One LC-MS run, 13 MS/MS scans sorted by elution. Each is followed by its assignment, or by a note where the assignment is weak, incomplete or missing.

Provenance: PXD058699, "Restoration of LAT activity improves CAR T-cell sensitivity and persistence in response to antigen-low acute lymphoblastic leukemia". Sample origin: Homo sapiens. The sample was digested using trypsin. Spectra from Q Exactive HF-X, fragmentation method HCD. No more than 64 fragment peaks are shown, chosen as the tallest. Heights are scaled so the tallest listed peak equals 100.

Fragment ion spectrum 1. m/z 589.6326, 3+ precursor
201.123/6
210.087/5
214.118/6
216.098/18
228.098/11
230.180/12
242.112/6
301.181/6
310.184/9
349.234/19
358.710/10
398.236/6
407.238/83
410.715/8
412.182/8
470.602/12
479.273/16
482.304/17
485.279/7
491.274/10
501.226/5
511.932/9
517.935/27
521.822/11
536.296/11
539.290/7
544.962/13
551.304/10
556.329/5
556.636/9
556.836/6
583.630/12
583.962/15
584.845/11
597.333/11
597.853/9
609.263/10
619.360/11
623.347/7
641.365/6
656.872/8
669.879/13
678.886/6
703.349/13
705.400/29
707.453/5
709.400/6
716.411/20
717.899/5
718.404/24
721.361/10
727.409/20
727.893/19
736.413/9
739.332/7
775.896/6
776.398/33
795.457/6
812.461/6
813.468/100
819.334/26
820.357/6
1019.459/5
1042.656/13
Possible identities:
1. QSPGSTS(+79.97)PK(+4.03)PPHTLSR(+6.02) (90%)
Monoisotopic mass: 1765.8757 Da
Matched intensity: 51%
Residues the ladder does not order: Q1-S2, P3-S7, P8-K9, T13-R16
Identified fragments: 813.468 is y7+; 407.238 is y7++; 776.398 is y14++; 517.935 is y14+++; 727.409 is y14-H3PO4++; 716.411 is y6+; 216.098 is b2+; 482.304 is y4+; 583.962 is precursor-NH3+++; 583.630 is precursor-H2O+++; 230.180 is int. PK(+4.03); 521.822 is y9++; 619.360 is y5+; 358.710 is y6++; 310.184 is y5++; 398.236 is y7-H2O++; 556.836 is y10-H3PO4++ 13C; 201.123 is int. LS; 678.886 is y13-H3PO4++; 242.112 is int. SPG; 795.457 is y7-H2O+; 301.181 is y5-H2O++; 556.329 is y10-H3PO4++

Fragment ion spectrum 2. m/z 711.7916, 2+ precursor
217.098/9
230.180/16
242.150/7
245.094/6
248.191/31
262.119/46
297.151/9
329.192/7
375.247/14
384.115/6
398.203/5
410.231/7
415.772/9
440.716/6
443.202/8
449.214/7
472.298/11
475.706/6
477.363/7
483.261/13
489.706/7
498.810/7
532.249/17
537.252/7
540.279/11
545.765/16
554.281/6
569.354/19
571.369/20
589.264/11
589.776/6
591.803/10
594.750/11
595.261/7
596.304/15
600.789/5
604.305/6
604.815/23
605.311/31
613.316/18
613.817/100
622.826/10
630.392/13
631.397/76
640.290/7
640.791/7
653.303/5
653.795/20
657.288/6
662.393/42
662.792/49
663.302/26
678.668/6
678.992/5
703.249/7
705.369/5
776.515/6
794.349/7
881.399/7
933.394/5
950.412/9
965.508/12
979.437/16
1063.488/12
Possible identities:
1. FNIS(+79.97)SHNQS(+79.97)PK(+4.03) (75%)
2. FNISS(+79.97)HNQS(+79.97)PK(+4.03) (25%)
The peaks do not settle the modification site.
Identified fragments (first sequence): 262.119 is b2+; 248.191 is y2+; 532.249 is y9-H3PO4++; 230.180 is y2-H2O+; 1063.488 is y9-H3PO4+; 589.264 is y10-H3PO4++; 950.412 is y8-H3PO4+; 794.349 is y6+; 475.706 is y8-H3PO4++; 245.094 is b2-NH3+; 657.288 is y5+

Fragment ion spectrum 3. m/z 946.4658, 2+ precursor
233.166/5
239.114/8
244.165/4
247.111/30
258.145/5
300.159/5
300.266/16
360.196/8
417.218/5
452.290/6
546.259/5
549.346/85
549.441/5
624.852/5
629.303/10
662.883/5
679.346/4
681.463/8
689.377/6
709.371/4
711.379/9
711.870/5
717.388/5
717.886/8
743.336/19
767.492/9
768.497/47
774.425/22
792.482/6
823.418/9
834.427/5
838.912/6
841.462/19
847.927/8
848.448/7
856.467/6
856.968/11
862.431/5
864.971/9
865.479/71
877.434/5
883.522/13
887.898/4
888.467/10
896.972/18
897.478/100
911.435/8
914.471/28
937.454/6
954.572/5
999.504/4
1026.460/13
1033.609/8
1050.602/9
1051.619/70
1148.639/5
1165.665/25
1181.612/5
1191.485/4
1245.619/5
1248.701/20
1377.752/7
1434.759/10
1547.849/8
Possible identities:
1. VM(+15.99)LGET(+79.97)NPADSK(+4.03)PGTIR(+6.02) (99%)
Monoisotopic mass: 1890.9156 Da
Matched intensity: 68%
Residues the ladder does not order: V1-M2, G14-R17
Identified fragments: 897.478 is precursor-H3PO4++; 549.346 is y5+; 1051.619 is y10+; 768.497 is y7+; 247.111 is b2+; 914.471 is precursor-CH4SO++; 1165.665 is y11+; 774.425 is y15-H3PO4++; 1248.701 is y12-H3PO4+; 743.336 is b7-H3PO4+; 1026.460 is b10-H3PO4+; 883.522 is y8+; 1434.759 is y14-H3PO4+; 629.303 is b6-H3PO4+; 823.418 is y15++; 1033.609 is y10-H2O+; 847.927 is y16-H3PO4++; 360.196 is b3+; 911.435 is b9-H3PO4+; 1547.849 is y15-H3PO4+; 717.886 is y14-H3PO4++; 681.463 is y6+; 1377.752 is y13-H3PO4+; 689.377 is y13-H3PO4++; 452.290 is y4+; 937.454 is precursor-H2O++; 624.852 is y12-H3PO4++; 546.259 is b5+; 1148.639 is y11-NH3+; 417.218 is b4+; 954.572 is y9+; 1245.619 is b12-H3PO4+

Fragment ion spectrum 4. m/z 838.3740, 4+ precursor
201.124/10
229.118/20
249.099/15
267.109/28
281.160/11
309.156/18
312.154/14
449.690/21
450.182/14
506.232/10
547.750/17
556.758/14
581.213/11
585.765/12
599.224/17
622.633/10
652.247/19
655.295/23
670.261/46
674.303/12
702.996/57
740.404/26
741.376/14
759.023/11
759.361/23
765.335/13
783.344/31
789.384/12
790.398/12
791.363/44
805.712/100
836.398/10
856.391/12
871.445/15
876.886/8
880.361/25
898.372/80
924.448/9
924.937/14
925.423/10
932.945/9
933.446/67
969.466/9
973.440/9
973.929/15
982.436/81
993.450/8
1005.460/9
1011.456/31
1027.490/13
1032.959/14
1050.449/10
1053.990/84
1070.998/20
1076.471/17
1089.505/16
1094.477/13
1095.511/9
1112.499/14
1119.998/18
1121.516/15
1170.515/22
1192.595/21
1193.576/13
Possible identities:
1. EHSNMAIDLTSSTPNGQHAS(+79.97)PSHMTSTNSVK(+4.03) (90%)
Monoisotopic mass: 3349.4642 Da
Matched intensity: 57%
Residues the ladder does not order: E1-H2, S3-M5, P14-N15, G16-S20, P21-H23, T25-K31
Identified fragments: 982.436 is y18++; 898.372 is b8+; 933.446 is y18-H3PO4++; 670.261 is b6+; 1011.456 is b9+; 783.344 is b7+; 267.109 is b2+; 740.404 is y7+; 880.361 is b8-H2O+; 655.295 is y18+++; 1170.515 is y22++; 449.690 is b8++; 1192.595 is y11+; 1070.998 is y21-H3PO4++; 229.118 is int. ID; 652.247 is b6-H2O+; 1119.998 is y21++; 1076.471 is y20++; 599.224 is b5+; 547.750 is b10-H2O++; 973.929 is y18-NH3++; 249.099 is b2-H2O+; 871.445 is y8+; 1121.516 is y22-H3PO4++; 1112.499 is b10+; 556.758 is b10++; 1032.959 is y19++; 765.335 is b7-H2O+; 1027.490 is y20-H3PO4++; 581.213 is b5-H2O+; 506.232 is b9++; 201.124 is int. ID-CO; 876.886 is y16++; 993.450 is b9-H2O+

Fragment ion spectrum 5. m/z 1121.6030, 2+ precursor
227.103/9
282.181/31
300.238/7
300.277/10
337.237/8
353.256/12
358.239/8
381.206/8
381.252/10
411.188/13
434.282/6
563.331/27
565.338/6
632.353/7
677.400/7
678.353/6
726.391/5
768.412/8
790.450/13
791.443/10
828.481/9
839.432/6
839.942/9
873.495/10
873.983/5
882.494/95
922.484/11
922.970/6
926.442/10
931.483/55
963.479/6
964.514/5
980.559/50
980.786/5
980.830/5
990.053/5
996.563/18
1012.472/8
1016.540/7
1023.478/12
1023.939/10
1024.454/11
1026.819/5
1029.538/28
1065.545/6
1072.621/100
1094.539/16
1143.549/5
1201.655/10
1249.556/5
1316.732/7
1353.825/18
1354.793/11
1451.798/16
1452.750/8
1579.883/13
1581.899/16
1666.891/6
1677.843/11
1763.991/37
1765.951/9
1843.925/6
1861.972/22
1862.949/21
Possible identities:
1. LAPVPSPEPQK(+4.03)PAPVS(+79.97)PESVK(+4.03) (99%)
Monoisotopic mass: 2241.1898 Da
Matched intensity: 74%
Residues the ladder does not order: L1-A2, P5-S6, P7-E8, P9-Q10, P12-A13, P14-S16, P17-E18, S19-K21
Identified fragments: 1072.621 is precursor-H3PO4++; 882.494 is y17-H3PO4++; 931.483 is y17++; 980.559 is y19-H3PO4++; 1763.991 is y17-H3PO4+; 282.181 is b3+; 1029.538 is y19++; 563.331 is y5+; 1861.972 is y17+; 996.563 is y10-H3PO4+; 1094.539 is y10+; 1581.899 is b16-H3PO4+; 1451.798 is y13+; 1579.883 is y15-H3PO4+; 790.450 is y15-H3PO4++; 411.188 is int. PSPE; 353.256 is a4+; 922.484 is y17-H2O++; 1677.843 is y15+; 381.252 is b4+; 791.443 is b8+; 926.442 is y8+; 828.481 is y8-H3PO4+; 227.103 is int. PE; 337.237 is y3+; 358.239 is int. PQK(+4.03); 632.353 is y6-H3PO4+; 1316.732 is b13+; 1016.540 is b10+; 677.400 is y13-H3PO4++; 565.338 is b6+; 922.970 is y17-NH3++; 839.432 is y15++; 1843.925 is y17-H2O+; 726.391 is y13++

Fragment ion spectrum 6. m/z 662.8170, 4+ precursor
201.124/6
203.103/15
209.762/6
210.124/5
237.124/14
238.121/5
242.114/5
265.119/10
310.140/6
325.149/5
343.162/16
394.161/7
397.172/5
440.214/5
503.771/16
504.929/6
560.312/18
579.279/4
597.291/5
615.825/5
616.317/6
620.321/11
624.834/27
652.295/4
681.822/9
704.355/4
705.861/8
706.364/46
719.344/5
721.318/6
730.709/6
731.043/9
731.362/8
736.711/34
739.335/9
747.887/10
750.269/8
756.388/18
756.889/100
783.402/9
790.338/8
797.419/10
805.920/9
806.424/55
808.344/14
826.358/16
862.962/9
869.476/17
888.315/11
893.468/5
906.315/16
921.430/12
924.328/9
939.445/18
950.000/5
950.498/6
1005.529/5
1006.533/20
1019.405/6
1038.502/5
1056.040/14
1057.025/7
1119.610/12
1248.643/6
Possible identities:
1. TTGT(+79.97)PPDSSLVTYELHSR(+6.02)PEQDK(+4.03) (95%)
Monoisotopic mass: 2647.2412 Da
Matched intensity: 78%
Residues the ladder does not order: G3-T4, P6-D7, S17-R18, P19-K23
Identified fragments: 756.889 is y12++; 806.424 is y13++; 706.364 is y11++; 736.711 is y19+++; 624.834 is y10++; 1006.533 is y8+; 939.445 is b10-H3PO4+; 560.312 is y9++; 869.476 is y7+; 343.162 is b4-H3PO4+; 826.358 is b9-H3PO4+; 906.315 is b9-H2O+; 503.771 is y8++; 203.103 is b2+; 237.124 is int. TY-CO; 1056.040 is y18++; 1119.610 is y9+; 620.321 is y5+; 797.419 is y13-H2O++; 265.119 is int. TY; 747.887 is y12-H2O++; 862.962 is y14++; 739.335 is b8-H3PO4+; 924.328 is b9+; 750.269 is b7+; 394.161 is int. TYE; 950.498 is y16++ 13C; 504.929 is y12+++; 616.317 is y10-NH3++; 310.140 is int. PPD; 1248.643 is y10+; 1019.405 is b10-H2O+; 201.124 is int. SL; 1038.502 is b11-H3PO4+; 615.825 is y10-H2O++; 397.172 is int. PPDS; 597.291 is int. PPDSSL; 950.000 is y16++; 440.214 is b5-H3PO4+; 242.114 is b3-H2O+; 652.295 is b7-H3PO4+; 704.355 is y18+++

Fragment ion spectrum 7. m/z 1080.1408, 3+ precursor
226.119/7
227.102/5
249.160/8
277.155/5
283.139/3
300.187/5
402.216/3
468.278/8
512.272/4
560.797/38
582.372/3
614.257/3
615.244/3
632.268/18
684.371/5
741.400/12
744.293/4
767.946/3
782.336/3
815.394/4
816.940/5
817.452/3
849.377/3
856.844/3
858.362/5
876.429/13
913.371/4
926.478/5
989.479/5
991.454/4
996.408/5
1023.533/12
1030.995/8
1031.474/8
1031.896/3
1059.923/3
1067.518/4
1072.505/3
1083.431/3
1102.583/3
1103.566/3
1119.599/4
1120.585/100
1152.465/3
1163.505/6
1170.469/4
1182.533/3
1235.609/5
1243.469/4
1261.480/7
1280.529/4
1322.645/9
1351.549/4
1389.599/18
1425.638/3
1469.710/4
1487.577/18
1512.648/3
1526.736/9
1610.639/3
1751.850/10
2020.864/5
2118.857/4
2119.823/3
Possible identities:
1. R(+6.02)HS(+79.97)VSEMTSC(+57.02)PEPQGFSDPPGQGPTGTFR(+6.02) (80%)
2. R(+6.02)HSVS(+79.97)EMTSC(+57.02)PEPQGFSDPPGQGPTGTFR(+6.02) (15%)
The peaks do not settle the modification site.
Identified fragments (first sequence): 1120.585 is y11+; 560.797 is y11++; 1389.599 is b12-H3PO4+; 632.268 is int. PQGFSD; 1487.577 is b12+; 876.429 is y17++; 1023.533 is y10+; 741.400 is y7+; 1751.850 is y17+; 1322.645 is y13+; 1526.736 is y15+; 468.278 is b4-H3PO4+; 1261.480 is b10+; 226.119 is int. PQ; 1163.505 is b10-H3PO4+; 1235.609 is y12+; 926.478 is y9+; 989.479 is y19++; 300.187 is b2+; 684.371 is y6+; 2020.864 is b18-H3PO4+; 227.102 is int. PE; 996.408 is b8-H2O+; 1243.469 is b10-H2O+; 913.371 is b7+; 815.394 is b7-H3PO4+; 2118.857 is b18+; 1469.710 is y14+; 744.293 is b12++; 512.272 is y10++; 1102.583 is y11-H2O+; 283.139 is int. PQG; 1083.431 is b9-H2O+; 1059.923 is b18++; 1103.566 is y11-NH3+; 856.844 is b14++; 782.336 is b6+

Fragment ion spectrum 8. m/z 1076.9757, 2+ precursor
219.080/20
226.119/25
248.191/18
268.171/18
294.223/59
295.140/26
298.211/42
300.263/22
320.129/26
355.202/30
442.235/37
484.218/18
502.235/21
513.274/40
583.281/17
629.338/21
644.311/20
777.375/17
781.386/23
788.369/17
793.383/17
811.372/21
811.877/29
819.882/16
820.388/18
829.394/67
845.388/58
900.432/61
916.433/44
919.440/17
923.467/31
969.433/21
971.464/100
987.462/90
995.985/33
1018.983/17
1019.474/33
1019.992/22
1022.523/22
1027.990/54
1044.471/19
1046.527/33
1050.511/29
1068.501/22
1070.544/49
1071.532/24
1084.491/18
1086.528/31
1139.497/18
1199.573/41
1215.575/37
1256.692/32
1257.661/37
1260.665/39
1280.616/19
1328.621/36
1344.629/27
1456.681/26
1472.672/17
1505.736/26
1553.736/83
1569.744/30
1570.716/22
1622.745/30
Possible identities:
1. AM(+15.99)TLS(+79.97)PQEEVAAGQMASSSR(+6.02) (99%)
Monoisotopic mass: 2151.9273 Da
Matched intensity: 42%
Residues the ladder does not order: A1-M2, L4-S5, G13-Q14, S19-R20
Identified fragments: 971.464 is y10+; 1553.736 is y15+; 829.394 is y8+; 900.432 is y9+; 1027.990 is precursor-H3PO4++; 1070.544 is y11+; 1199.573 is y12+; 513.274 is y5+; 442.235 is y4+; 1328.621 is y13+; 1622.745 is y16-H3PO4+; 355.202 is y3+; 811.877 is y16-H3PO4++; 320.129 is b3+; 1456.681 is y14+; 226.119 is int. PQ; 502.235 is b5-H3PO4+; 219.080 is b2+; 644.311 is y6+; 1084.491 is b10-H3PO4+; 268.171 is y2+; 777.375 is y15++

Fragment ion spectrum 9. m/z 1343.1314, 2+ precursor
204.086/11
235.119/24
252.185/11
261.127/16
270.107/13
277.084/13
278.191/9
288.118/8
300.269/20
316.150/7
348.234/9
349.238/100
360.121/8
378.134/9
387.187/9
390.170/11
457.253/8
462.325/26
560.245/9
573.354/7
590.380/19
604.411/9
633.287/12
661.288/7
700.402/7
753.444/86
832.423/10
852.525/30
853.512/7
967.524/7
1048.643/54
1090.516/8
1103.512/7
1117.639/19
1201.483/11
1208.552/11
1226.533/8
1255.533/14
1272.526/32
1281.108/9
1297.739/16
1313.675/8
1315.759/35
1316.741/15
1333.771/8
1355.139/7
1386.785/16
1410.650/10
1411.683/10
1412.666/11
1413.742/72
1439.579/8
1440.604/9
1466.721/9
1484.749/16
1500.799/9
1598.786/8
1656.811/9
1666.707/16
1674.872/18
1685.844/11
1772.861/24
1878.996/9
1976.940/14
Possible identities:
1. LM(+15.99)ETSMGFSSNAPTS(+79.97)PVVYQLPTK(+4.03) (98%)
Monoisotopic mass: 2684.2417 Da
Matched intensity: 65%
Residues the ladder does not order: L1-M2, T4-M6, G7-F8, P13-S15, P16-V17, T23-K24
Identified fragments: 349.238 is y3+; 753.444 is y6+; 1413.742 is y12+; 1048.643 is y9+; 1315.759 is y12-H3PO4+; 1272.526 is b12+; 852.525 is y7+; 462.325 is y4+; 1772.861 is y16+; 590.380 is y5+; 1117.639 is y10-H3PO4+; 1674.872 is y16-H3PO4+; 261.127 is b2+; 1386.785 is y13-H3PO4+; 1484.749 is y13+; 1976.940 is y18+; 277.084 is int. M(+15.99)E; 1201.483 is b11+; 1685.844 is y15+; 390.170 is b3+; 252.185 is y2+; 1878.996 is y18-H3PO4+; 378.134 is int. M(+15.99)ET; 560.245 is b5-H2O+; 1598.786 is y14+; 360.121 is int. M(+15.99)ET-H2O; 573.354 is y5-NH3+; 700.402 is int. PVVYQL

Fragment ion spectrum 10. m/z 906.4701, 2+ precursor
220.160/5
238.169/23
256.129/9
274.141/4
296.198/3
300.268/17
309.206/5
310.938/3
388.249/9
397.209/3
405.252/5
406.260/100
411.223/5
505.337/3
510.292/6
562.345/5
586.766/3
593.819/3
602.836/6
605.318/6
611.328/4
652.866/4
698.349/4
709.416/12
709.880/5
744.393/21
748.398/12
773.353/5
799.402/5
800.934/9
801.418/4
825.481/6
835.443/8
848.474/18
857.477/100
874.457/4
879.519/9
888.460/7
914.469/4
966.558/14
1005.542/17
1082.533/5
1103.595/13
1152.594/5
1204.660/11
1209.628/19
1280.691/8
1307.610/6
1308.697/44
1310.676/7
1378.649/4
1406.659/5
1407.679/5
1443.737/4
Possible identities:
1. ILS(+79.97)DVTHSAVFGVPASK(+4.03) (99%)
Monoisotopic mass: 1810.9168 Da
Matched intensity: 80%
Residues the ladder does not order: I1-S3, D4-V5, A9-V10, S16-K17
Identified fragments: 406.260 is y4+; 857.477 is precursor-H3PO4++; 1308.697 is b13-H3PO4+; 238.169 is y2+; 744.393 is y15-H3PO4++; 1209.628 is b12-H3PO4+; 1005.542 is b10-H3PO4+; 966.558 is y10+; 1103.595 is y11+; 709.416 is y7+; 748.398 is b7-H3PO4+; 1204.660 is y12+; 256.129 is int. PAS; 388.249 is y4-H2O+; 879.519 is y9+; 800.934 is y16-H3PO4++; 835.443 is b8-H3PO4+; 1307.610 is b12+; 605.318 is b12-H3PO4++; 602.836 is y12++; 510.292 is b5-H3PO4+; 220.160 is y2-H2O+; 411.223 is b4-H3PO4+; 1152.594 is b11-H3PO4+; 1406.659 is b13+; 562.345 is y6+; 309.206 is y3+; 709.880 is y14++; 611.328 is b6-H3PO4+; 296.198 is b3-H3PO4+; 505.337 is y5+; 593.819 is y12-H2O++

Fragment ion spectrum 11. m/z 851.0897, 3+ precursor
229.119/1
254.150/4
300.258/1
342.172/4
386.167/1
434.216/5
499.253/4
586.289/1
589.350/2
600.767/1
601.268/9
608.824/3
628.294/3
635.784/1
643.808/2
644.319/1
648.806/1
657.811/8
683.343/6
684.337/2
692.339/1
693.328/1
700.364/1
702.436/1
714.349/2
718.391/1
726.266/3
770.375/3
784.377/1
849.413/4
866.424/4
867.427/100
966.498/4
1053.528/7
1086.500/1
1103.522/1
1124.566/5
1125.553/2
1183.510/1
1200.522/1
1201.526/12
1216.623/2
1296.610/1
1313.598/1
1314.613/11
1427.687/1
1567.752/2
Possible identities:
1. TS(+79.97)NTLEK(+4.03)DLDLLASVPSPSSSGSR(+6.02) (45%)
2. TSNT(+79.97)LEK(+4.03)DLDLLASVPSPSSSGSR(+6.02) (35%)
3. T(+79.97)SNTLEK(+4.03)DLDLLASVPSPSSSGSR(+6.02) (15%)
The peaks do not settle the modification site.
Identified fragments (first sequence): 867.427 is y9+; 1201.526 is b10+; 1314.613 is b11+; 601.268 is b10++; 657.811 is b11++; 1053.528 is y11+; 683.343 is y7+; 434.216 is y9++; 1124.566 is y12+; 499.253 is y5+; 849.413 is y9-H2O+; 342.172 is y7++; 966.498 is y10+; 628.294 is b6-H3PO4+; 726.266 is b6+; 770.375 is y8+; 608.824 is b11-H3PO4++; 714.349 is b12++; 1216.623 is b11-H3PO4+; 1567.752 is b14-H2O+; 586.289 is y6+; 784.377 is b14-H2O++; 648.806 is b11-H2O++; 1086.500 is b9+; 386.167 is b4-H3PO4+; 1427.687 is b12+; 229.119 is int. DL; 1296.610 is b11-H2O+; 1183.510 is b10-H2O+

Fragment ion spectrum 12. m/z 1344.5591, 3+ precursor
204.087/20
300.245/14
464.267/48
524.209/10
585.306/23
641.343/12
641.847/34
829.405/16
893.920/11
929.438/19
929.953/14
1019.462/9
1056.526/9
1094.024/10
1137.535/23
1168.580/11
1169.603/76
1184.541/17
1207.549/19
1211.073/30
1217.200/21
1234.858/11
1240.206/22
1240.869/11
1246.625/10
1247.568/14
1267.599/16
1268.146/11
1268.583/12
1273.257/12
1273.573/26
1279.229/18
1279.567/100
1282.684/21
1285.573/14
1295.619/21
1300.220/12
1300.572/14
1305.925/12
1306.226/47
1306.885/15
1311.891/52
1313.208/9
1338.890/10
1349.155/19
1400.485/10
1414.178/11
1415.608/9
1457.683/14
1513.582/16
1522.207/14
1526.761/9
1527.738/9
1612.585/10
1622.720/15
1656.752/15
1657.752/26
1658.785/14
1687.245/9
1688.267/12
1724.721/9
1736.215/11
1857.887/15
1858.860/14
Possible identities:
1. T(+79.97)DSTHS(+79.97)SNESEYIFSSEIAEMEDIPSR(+6.02)TEEPSEK(+4.03) (20%)
2. T(+79.97)DSTHSS(+79.97)NESEYIFSSEIAEMEDIPSR(+6.02)TEEPSEK(+4.03) (15%)
3. T(+79.97)DSTHSSNES(+79.97)EYIFSSEIAEMEDIPSR(+6.02)TEEPSEK(+4.03) (15%)
4. TDS(+79.97)THSS(+79.97)NESEYIFSSEIAEMEDIPSR(+6.02)TEEPSEK(+4.03) (10%)
The peaks do not settle the modification site.
Identified fragments (first sequence): 1169.603 is y10+; 1311.891 is precursor-H3PO4+++; 464.267 is y4+; 641.847 is y11++; 1211.073 is y21++; 585.306 is y10++; 1137.535 is y20++; 1282.684 is y11+; 1349.155 is y23++; 929.438 is y16++; 829.405 is y14++; 1267.599 is y22++; 1857.887 is y16+; 1656.752 is y29-H3PO4++; 893.920 is y15++; 524.209 is b5-H3PO4+; 1094.024 is y19++; 1338.890 is precursor-NH3+++; 1526.761 is y13+

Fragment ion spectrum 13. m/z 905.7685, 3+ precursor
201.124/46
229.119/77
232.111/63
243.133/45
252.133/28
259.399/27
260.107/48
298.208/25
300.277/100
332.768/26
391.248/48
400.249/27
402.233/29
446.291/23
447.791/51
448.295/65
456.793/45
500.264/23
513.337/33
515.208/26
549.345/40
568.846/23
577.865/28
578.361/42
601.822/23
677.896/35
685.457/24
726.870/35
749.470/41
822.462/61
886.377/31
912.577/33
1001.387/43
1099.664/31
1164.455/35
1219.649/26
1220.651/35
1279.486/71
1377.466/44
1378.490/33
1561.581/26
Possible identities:
1. QVK(+4.03)PLAASLLEALDYDSS(+79.97)DDSDFK(+4.03) (50%)
2. QVK(+4.03)PLAASLLEALDYDS(+79.97)SDDSDFK(+4.03) (35%)
The peaks do not settle the modification site.
Identified fragments (first sequence): 1279.486 is y11-H3PO4+; 447.791 is b9-H2O++; 391.248 is b8-H2O++; 456.793 is b9++; 1377.466 is y11+; 1001.387 is y9-H3PO4+; 1164.455 is y10-H3PO4+; 513.337 is b10++; 912.577 is b9+; 886.377 is y8-H3PO4+; 577.865 is b11++; 400.249 is b8++; 1561.581 is y13+; 298.208 is y2+; 568.846 is b11-H2O++; 500.264 is y4+